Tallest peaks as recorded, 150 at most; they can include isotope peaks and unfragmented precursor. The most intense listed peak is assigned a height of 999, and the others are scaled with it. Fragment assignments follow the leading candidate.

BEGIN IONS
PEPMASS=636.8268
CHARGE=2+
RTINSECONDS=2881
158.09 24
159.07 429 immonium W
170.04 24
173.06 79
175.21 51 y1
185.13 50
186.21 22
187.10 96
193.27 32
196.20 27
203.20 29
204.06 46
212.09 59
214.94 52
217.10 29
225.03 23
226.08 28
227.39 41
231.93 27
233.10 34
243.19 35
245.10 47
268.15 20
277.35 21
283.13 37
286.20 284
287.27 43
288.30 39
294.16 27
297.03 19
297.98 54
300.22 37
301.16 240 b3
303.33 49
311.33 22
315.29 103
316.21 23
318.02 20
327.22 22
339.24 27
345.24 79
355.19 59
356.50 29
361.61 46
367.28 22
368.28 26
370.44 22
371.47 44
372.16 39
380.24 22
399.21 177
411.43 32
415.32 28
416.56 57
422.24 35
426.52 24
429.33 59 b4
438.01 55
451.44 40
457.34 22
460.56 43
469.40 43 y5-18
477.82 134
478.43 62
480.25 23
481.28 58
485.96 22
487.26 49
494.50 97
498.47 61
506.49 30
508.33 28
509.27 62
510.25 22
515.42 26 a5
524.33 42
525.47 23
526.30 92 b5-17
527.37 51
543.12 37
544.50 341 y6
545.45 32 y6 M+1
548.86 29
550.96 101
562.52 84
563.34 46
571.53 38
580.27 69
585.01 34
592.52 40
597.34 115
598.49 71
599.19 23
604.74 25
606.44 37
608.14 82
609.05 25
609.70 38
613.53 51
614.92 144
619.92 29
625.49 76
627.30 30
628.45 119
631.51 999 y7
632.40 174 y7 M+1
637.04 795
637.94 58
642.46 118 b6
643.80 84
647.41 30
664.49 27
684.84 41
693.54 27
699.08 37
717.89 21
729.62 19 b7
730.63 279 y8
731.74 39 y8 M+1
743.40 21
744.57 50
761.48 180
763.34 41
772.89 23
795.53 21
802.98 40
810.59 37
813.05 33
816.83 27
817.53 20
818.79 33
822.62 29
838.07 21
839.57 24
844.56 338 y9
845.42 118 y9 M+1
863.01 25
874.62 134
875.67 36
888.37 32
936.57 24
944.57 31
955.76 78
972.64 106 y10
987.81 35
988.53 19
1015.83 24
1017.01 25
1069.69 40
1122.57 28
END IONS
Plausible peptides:
* GGWQNVSGAAGLR, probability 0.99
Chemical formula: C54H85N19O17 | Calculated mass: 1271.6371 Da | Share of listed intensity explained: 34% | Bonds covered: 6 of 12 | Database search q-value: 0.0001 | Taxon: Methylorubrum extorquens | Order not fixed by the main ion series: G1-W3, G8-L12

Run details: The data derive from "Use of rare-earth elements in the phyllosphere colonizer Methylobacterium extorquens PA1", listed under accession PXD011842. Origin (species): Methylorubrum extorquens PA1. Digestion of the proteins employed trypsin. MS instrument: Orbitrap Fusion | fragmentation: HCD. Low-resolution MS/MS; allow 0.5 m/z on fragment masses.